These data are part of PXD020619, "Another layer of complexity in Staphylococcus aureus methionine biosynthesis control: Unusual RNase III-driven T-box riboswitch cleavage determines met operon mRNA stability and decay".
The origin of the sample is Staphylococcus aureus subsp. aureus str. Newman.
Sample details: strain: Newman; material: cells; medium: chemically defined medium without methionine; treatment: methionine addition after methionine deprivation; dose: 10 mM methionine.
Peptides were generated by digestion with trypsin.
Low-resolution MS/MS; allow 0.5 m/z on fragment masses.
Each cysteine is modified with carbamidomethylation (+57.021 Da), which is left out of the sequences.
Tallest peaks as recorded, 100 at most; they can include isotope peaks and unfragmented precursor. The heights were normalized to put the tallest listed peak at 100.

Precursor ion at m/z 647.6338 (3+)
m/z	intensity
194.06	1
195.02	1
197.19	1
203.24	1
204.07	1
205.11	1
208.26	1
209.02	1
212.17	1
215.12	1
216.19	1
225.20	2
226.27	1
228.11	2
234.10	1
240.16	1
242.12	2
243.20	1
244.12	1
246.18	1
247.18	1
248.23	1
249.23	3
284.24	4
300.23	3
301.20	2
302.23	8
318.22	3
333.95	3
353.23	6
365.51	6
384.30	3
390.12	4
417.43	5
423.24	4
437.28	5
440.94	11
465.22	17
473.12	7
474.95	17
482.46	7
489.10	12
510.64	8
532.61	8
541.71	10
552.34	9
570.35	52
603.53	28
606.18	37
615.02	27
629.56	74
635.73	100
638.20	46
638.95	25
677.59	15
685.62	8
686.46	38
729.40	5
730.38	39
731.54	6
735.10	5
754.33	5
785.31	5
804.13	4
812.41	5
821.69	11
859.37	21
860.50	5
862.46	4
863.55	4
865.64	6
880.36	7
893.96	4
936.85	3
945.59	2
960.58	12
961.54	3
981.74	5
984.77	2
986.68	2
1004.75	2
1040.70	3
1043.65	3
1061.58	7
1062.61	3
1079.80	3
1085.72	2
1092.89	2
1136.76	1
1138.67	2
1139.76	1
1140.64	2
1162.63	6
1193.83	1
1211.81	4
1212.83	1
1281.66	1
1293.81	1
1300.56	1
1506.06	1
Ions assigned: 629.56 y(11)-H2O++, 570.35 y(5), 638.20 y(11)++, 730.38 y(6), 686.46 b(11)++, 606.18 b(10)++, 859.37 y(7), 677.59 b(11)-H2O++, 960.58 y(8), 440.94 b(7)++, 821.69 y(14)++, 541.71 b(9)++, 552.34 b(4), 1061.58 y(9), 1162.63 y(10), 731.54 y(6) isotope, 865.64 b(14)++, 812.41 y(14)-H2O++, 860.50 y(7) isotope, 735.10 b(12)++, 437.28 b(3), 893.96 b(15)++, 863.55 b(7)-NH3, 862.46 b(7)-H2O, 300.23 b(2), 1062.61 y(9) isotope, 961.54 y(8) isotope
Call: YK[+8.0142]HDNLTTTECPTCGK[+8.0142], secure, 99%
Modified residues: a heavy SILAC label on K2 and a heavy SILAC label on K16; Molecular formula: C67[13C]12H125N19[15N]4O29S2; Monoisotopic mass: 1939.8739 Da; Error: +2.9 ppm; Intensity explained: 52%; Backbone bonds with an ion: 13 of 15; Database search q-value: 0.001; Neutral mass: 1939.880 Da; Residues whose order the peaks leave open: Y1-K2, T13-C14